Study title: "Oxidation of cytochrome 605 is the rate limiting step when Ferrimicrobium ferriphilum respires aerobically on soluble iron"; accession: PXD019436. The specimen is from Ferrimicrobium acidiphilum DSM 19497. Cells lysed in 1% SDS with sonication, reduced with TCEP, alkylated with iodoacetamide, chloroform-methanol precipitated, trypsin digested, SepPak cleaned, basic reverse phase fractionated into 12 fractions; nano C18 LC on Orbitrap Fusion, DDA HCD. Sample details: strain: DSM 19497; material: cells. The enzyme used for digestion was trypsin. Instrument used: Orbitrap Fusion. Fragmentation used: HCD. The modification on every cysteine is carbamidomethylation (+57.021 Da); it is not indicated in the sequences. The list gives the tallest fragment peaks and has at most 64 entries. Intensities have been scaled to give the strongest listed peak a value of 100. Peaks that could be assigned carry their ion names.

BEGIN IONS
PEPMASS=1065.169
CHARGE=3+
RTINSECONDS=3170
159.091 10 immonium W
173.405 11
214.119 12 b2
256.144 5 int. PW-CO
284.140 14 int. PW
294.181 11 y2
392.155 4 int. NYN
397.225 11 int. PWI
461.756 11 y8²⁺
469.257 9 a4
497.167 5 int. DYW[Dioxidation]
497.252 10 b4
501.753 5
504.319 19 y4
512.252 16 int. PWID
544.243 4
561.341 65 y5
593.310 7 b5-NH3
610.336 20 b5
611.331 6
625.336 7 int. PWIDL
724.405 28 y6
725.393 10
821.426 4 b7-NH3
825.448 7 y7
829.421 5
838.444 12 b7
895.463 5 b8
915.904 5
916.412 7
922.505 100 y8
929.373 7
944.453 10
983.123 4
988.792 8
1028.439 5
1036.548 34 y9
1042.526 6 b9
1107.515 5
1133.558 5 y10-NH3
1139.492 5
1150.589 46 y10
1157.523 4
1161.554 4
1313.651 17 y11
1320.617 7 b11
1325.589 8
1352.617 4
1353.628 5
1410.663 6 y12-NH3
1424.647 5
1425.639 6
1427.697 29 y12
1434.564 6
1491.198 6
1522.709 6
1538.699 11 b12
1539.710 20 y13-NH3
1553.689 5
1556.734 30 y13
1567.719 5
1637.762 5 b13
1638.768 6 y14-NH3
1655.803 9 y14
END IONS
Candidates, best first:
1. VNPWIDLGFDYW[Dioxidation]VENYNNPTYGPLFK: 80%